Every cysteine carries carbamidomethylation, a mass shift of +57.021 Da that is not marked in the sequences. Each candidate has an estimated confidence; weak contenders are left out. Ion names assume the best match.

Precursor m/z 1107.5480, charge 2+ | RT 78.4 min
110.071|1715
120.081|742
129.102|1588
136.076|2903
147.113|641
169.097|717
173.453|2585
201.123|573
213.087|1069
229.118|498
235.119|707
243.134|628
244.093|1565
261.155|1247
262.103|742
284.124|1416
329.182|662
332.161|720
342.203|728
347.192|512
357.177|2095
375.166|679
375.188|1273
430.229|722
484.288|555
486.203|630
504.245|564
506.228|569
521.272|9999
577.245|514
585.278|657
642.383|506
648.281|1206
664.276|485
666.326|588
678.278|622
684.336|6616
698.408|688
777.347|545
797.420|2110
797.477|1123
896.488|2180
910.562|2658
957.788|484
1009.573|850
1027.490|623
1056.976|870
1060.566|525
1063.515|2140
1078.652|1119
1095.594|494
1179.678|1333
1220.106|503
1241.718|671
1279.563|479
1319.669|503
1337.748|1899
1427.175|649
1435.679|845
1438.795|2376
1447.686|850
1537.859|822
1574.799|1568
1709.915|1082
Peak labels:
y1 147.11
y11 1060.57
y1-18 129.10
imm(F) 120.08
imm(Y) 136.08
Possible peptides:
  FMYAQAIDDVNGVTLASVDGK 0.60

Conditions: Organisms in this study: Sulfurospirillum multivorans and Sulfurospirillum cavolei NBRC 109482. Recorded for this sample: material: cells; extract: crude extract, short SDS gel cleanup. Proteolysis: trypsin. Measured on Orbitrap Fusion (HCD).